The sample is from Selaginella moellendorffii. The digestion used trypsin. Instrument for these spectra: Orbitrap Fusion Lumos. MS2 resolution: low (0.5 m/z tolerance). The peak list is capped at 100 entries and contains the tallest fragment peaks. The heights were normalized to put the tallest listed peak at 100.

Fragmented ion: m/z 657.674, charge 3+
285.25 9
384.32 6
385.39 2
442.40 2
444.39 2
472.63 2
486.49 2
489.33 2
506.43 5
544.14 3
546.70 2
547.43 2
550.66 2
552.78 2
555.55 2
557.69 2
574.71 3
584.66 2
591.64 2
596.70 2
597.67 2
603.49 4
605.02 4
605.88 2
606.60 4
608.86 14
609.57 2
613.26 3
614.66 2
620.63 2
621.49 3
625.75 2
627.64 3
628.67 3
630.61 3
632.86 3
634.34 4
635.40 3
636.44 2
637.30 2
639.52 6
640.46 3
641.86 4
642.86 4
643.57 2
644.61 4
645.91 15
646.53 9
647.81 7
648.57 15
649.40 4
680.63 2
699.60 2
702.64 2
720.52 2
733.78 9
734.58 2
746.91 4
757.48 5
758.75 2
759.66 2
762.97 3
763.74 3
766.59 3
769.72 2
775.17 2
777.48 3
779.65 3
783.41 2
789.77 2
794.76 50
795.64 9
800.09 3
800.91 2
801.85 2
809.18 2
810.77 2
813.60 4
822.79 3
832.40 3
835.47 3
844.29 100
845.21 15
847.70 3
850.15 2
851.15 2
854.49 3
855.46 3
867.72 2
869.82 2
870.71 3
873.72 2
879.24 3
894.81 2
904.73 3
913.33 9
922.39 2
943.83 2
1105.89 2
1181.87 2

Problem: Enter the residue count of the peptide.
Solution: The peptide has 17 residues.

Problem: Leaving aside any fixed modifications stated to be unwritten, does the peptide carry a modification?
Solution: No reportable modification.

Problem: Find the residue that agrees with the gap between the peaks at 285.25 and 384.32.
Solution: The gap equals 99.07 and corresponds to valine (V), which has a residue mass of 99.07.

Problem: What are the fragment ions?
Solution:
506.43: y4
794.76: y14++
844.29: y15++
608.86: y16+++
285.25: b2
384.32: b3
733.78: b13++
913.33: b16++
646.53: b12-H2O++
385.39: b3 M+1

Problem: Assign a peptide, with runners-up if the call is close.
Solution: FHVGQNIAEELARPFDK (99%)

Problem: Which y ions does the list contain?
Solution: y4, y14, y15 and y16.

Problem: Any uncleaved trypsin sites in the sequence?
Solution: Zero.

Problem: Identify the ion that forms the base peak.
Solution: m/z 844.29, ion y15++, the last 15 residues (VGQNIAEELARPFDK), charge 2+.

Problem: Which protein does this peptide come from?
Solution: ATP-binding cassette transporter (SmABCG26, D8RL86), residues 467 to 483 (not unique: other genes encoding it, 7).